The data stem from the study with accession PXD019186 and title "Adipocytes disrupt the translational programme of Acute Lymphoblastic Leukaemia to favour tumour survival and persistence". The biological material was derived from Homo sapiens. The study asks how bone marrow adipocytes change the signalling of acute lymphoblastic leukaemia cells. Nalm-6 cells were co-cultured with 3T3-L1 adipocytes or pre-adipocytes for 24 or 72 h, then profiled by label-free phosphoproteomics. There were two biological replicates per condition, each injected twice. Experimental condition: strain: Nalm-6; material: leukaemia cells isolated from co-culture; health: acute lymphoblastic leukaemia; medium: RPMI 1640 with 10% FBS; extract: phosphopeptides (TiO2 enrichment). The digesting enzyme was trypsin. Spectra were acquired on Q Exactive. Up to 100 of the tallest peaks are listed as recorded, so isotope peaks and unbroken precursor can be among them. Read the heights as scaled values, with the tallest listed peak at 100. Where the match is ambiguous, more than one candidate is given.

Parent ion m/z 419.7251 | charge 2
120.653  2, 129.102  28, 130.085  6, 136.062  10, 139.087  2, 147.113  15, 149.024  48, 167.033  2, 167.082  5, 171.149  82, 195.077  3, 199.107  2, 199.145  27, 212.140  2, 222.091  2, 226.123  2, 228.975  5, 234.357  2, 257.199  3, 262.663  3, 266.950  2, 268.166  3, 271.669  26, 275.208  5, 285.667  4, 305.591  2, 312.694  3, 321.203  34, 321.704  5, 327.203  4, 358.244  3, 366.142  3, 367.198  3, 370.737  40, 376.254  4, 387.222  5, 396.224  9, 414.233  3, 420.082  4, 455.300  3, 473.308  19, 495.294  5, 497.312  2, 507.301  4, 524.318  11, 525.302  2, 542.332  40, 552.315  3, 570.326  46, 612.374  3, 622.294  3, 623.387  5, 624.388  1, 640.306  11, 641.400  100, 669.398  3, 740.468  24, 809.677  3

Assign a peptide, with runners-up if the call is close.
VVS[+79.9663]PTKK [near certain, 99%]

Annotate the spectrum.
129.102 y1-H2O | 130.085 y1-NH3 | 147.113 y1 | 171.149 a2 | 199.107 internal PT | 199.145 b2 | 257.199 y2-H2O | 268.166 b3-H3PO4 | 271.669 y5-H3PO4++ | 275.208 y2 | 321.203 y6-H3PO4++ | 321.704 y6-H3PO4++ M+1 | 327.203 internal PTK | 358.244 y3-H2O | 366.142 b3 | 370.737 precursor-H3PO4++ | 376.254 y3 | 455.300 y4-H2O | 473.308 y4 | 542.332 y5-H3PO4 | 622.294 y5-H2O | 640.306 y5 | 641.400 y6-H3PO4

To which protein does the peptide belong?
Nucleolin (NCL, P19338), residues 65 to 71.